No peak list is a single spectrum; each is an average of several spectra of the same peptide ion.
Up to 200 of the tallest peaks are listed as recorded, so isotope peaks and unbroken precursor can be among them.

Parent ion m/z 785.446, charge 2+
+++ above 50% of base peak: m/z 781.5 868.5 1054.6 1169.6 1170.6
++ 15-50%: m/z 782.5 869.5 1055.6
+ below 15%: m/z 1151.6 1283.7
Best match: VSTLDGESPLLIVAR
Probability correct: 90%
Modifications: none
Matched intensity: 98%
Backbone bonds with an ion: 4 of 14
Fragment annotation: [(781.5, "y7"), (782.5, "y7 isotope"), (868.5, "y8"), (869.5, "y8 isotope"), (1054.6, "y10"), (1055.6, "y10 isotope"), (1151.6, "y11-H2O"), (1169.6, "y11"), (1170.6, "y11 isotope")]

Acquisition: Species sampled: Zea mays. Tandem mass spectra were obtained by HCD. Fragment masses are of low resolution, good to about 0.5 m/z.